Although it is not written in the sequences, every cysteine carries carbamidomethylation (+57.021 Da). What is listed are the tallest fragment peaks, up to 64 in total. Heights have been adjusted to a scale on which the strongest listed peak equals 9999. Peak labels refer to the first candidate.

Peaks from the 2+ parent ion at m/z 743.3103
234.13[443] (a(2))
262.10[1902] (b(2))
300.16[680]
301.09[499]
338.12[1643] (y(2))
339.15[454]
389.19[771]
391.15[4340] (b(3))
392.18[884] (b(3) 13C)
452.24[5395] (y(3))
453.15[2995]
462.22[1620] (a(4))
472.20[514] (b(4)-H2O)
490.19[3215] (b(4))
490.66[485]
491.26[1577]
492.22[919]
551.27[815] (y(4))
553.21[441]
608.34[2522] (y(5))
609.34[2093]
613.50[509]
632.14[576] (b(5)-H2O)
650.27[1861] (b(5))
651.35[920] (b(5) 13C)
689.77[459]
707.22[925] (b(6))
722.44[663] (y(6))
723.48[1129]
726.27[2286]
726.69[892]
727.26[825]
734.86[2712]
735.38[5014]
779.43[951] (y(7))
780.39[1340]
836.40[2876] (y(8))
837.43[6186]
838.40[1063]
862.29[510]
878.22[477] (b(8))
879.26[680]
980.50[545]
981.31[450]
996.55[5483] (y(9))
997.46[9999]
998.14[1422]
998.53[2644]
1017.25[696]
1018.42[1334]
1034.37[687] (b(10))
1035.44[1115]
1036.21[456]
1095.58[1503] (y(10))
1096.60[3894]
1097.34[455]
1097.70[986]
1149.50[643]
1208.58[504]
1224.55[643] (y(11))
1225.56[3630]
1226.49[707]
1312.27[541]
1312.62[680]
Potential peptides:
#1 TCEVCGGNGVNYR (confidence 99%)
Modifications: only the fixed ones
Chemical formula: C58H92N20O22S2
Backbone bonds with an ion: 10 of 12
Protein: J domain-containing protein (AB1Y20_005805, A0AB34J317)
Protein positions: 224-236
Taxon: Prymnesium parvum

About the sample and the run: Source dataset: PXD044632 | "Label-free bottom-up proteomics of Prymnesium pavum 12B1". Sample organism: Prymnesium parvum. Conditions of this sample: strain: 12B1; material: lyophilized cell pellet; extract: tryptic peptides (urea/SDS lysate). Protease: trypsin. Instrument: Orbitrap Fusion, CID. Low-resolution MS/MS; allow 0.5 m/z on fragment masses.